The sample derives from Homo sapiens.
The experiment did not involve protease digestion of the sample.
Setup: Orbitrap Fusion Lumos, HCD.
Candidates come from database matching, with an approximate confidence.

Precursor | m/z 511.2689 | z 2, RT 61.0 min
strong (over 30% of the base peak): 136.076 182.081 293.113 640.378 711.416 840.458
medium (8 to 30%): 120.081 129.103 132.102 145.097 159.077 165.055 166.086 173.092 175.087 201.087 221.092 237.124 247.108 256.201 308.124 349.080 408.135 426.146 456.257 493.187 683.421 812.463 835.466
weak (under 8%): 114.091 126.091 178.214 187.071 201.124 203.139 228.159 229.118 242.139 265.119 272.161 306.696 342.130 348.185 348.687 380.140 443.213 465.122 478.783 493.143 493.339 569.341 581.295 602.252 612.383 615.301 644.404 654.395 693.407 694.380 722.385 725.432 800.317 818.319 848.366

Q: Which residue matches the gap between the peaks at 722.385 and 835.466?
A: The gap amounts to 113.081; the matching residue is leucine or isoleucine (L/I) at residue mass 113.084.

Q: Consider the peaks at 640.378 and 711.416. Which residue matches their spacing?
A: The distance between the peaks is 71.038, which fits the residue mass of alanine (A), 71.037.

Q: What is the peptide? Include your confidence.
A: DALRLAAEY
Est. probability: 99%

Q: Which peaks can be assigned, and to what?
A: Imm-Y 136.076, a2 159.077, AE-CO internal 173.092, y1 182.081, b2 187.071, AE internal 201.087, a3 272.161, y2-H2O 293.113, b4 456.257, b5 569.341, a6 612.383, b6 640.378, a7 683.421, b7-H2O 693.407, b7 711.416, y6 722.385, a8 812.463, y7 835.466, b8 840.458

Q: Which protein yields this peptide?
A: C2 calcium-dependent domain-containing protein 4A (C2CD4A, Q8NCU7), residues 255 to 263 (shared; other genes: 1).

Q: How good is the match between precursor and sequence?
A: The calculated value is m/z 511.2693, and the resulting error is -0.7 ppm.

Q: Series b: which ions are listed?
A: b2, b4, b5, b6, b7 and b8.